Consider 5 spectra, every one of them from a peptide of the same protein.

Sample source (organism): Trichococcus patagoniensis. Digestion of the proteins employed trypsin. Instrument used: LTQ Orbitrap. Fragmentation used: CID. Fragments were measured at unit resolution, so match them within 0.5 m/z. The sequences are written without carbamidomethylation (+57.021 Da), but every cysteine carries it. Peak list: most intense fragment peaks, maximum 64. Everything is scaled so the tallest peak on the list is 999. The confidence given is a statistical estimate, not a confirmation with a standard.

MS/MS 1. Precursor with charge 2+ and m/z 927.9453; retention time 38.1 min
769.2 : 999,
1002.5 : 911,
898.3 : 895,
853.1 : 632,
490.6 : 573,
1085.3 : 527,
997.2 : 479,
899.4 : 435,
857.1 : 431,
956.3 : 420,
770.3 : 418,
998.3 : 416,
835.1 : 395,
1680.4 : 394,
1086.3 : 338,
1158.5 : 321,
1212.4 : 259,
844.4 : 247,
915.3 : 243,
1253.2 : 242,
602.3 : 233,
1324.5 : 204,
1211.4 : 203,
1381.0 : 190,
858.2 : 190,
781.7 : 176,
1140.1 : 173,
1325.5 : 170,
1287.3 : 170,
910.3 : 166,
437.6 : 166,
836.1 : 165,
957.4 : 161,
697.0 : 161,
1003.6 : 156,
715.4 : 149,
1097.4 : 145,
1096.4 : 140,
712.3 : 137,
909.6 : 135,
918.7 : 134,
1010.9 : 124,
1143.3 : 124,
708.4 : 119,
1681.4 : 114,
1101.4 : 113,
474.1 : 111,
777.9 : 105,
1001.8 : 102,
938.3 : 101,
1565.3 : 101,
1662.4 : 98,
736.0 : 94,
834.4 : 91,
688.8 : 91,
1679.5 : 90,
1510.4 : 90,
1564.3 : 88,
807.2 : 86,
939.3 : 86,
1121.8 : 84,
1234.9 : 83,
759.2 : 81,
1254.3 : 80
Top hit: EYFQEGVSAEIQEAVR, high, 99%
Matched peaks: 474.1 y_4 | 602.3 y_5 | 697.0 b_5 | 708.4 y_13^2+ | 715.4 y_6 | 736.0 b_6-H2O | 781.7 y_14^2+ | 835.1 b_7-H2O | 844.4 y_7 | 853.1 b_7 | 915.3 y_8 | 918.7 precursor-H2O^2+ | 1002.5 y_9 | 1003.6 y_9 isotope | 1101.4 y_10 | 1158.5 y_11 | 1287.3 y_12 | 1510.4 b_13 | 1680.4 b_15 | 1681.4 b_15 isotope

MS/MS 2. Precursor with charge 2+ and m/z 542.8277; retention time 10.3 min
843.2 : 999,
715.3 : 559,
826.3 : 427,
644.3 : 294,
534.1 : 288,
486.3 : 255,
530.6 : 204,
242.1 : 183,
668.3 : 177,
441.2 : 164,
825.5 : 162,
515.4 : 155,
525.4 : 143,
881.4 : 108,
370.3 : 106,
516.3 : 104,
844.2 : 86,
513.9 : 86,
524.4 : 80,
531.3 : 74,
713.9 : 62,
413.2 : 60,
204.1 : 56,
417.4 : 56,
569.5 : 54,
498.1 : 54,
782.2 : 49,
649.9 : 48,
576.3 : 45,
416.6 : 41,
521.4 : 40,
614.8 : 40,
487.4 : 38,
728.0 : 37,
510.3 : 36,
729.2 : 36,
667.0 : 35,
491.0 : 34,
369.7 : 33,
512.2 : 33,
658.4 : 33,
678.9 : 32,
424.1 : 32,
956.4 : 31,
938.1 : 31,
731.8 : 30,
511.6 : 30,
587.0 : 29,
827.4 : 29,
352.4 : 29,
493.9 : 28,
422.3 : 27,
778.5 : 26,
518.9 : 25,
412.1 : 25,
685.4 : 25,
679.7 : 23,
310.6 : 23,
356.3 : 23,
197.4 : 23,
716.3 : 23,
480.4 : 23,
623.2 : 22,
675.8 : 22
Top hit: LKQAGAVNVGK, high, 99%
Matched peaks: 204.1 y_2 | 242.1 b_2 | 370.3 b_3 | 413.2 a_4 | 424.1 b_4-NH3 | 441.2 b_4 | 486.3 y_10^2+ | 534.1 precursor-H2O^2+ | 644.3 y_7 | 668.3 b_7 | 715.3 y_8 | 716.3 y_8 isotope | 843.2 y_9 | 844.2 y_9 isotope | 881.4 b_9

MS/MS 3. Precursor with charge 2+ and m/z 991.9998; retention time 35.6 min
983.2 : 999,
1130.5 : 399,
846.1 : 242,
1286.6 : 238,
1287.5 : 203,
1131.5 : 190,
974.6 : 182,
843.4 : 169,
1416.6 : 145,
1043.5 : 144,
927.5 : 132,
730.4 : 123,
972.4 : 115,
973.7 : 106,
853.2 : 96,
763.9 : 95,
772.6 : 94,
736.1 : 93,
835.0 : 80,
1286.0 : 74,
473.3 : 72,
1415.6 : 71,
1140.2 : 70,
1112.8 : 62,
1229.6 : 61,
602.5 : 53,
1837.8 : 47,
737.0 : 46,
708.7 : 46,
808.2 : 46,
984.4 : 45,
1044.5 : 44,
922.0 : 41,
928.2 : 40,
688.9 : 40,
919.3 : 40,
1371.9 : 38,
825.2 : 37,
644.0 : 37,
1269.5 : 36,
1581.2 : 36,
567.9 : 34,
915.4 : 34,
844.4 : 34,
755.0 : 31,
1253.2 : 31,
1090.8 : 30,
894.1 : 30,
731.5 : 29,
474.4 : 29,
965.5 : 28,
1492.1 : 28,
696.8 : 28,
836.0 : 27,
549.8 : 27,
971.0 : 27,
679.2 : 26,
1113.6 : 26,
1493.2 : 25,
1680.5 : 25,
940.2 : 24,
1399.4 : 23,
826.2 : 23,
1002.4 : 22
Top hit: EYFQEGVSAEIQEAVRK, high, 99%
Matched peaks: 473.3 y_4 | 474.4 y_4 isotope | 679.2 b_5-H2O | 730.4 y_6 | 731.5 y_6 isotope | 736.1 b_6-H2O | 737.0 b_6-H2O isotope | 772.6 y_14^2+ | 825.2 a_7 | 843.4 y_7 | 844.4 y_7 isotope | 846.1 y_15^2+ | 853.2 b_7 | 927.5 y_16^2+ | 940.2 b_8 | 972.4 y_8 | 983.2 precursor-H2O^2+ | 1043.5 y_9 | 1044.5 y_9 isotope | 1130.5 y_10 | 1131.5 y_10 isotope | 1229.6 y_11 | 1269.5 y_12-NH3 | 1286.6 y_12 | 1287.5 y_12 isotope | 1415.6 y_13

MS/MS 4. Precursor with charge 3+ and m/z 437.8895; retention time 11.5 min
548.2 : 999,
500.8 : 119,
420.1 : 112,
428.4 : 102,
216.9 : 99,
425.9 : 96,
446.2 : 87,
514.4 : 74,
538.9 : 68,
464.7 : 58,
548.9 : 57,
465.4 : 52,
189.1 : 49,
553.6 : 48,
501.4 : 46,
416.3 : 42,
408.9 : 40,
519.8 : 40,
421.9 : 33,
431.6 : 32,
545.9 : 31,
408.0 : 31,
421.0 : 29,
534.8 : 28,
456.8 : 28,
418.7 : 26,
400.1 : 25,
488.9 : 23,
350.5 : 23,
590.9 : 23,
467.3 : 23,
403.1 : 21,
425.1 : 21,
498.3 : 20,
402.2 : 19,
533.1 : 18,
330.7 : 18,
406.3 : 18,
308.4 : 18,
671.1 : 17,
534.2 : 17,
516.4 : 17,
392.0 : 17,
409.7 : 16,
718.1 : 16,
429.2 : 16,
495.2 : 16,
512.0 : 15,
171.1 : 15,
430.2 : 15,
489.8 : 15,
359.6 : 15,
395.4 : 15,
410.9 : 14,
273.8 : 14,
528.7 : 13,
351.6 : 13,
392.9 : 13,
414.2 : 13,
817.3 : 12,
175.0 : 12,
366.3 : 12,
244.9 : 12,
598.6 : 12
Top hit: SEGFGM(ox)EVKRR, fairly high, 95%
Matched peaks: 189.1 a_2 | 216.9 b_2 | 446.2 y_7^2+ | 519.8 y_8^2+ | 548.2 y_9^2+

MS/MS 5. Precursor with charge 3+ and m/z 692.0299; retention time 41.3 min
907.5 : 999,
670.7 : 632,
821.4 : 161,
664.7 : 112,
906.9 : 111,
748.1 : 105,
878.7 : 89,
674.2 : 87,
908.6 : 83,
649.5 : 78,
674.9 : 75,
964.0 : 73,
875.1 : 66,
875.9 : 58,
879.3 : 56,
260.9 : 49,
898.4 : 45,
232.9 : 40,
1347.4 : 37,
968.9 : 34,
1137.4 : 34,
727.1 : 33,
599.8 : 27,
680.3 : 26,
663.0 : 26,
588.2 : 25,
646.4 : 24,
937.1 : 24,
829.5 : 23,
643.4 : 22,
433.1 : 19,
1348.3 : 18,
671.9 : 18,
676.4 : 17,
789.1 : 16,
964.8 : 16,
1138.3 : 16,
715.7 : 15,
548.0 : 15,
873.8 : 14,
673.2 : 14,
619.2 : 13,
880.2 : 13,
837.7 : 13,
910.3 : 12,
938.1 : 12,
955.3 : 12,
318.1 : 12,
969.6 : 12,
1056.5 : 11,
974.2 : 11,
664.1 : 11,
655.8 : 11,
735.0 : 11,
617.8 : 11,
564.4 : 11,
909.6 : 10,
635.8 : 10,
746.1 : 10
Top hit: M(ox)LGDFM(ox)PIYDATVVTKLK, high, 99%
Matched peaks: 232.9 a_2 | 260.9 b_2 | 588.2 y_5 | 674.2 y_12^2+ | 727.1 b_6 | 748.1 y_13^2+ | 821.4 y_14^2+ | 878.7 y_15^2+ | 898.4 y_16-H2O^2+ | 907.5 y_16^2+ | 937.1 b_8 | 938.1 b_8 isotope | 964.0 y_17^2+ | 1137.4 y_10 | 1138.3 y_10 isotope | 1347.4 y_12 | 1348.3 y_12 isotope

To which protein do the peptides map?
Glutamyl-tRNA(Gln) amidotransferase subunit A (gatA, A0A2T5IMB0).

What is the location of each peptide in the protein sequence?
MLGDFMPIYDATVVTKLK (93-110), LKQAGAVNVGK (109-119), EYFQEGVSAEIQEAVR (264-279), EYFQEGVSAEIQEAVRK (264-280), SEGFGMEVKRR (346-356).

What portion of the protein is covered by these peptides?
covered=55; length=484 residues; coverage=11%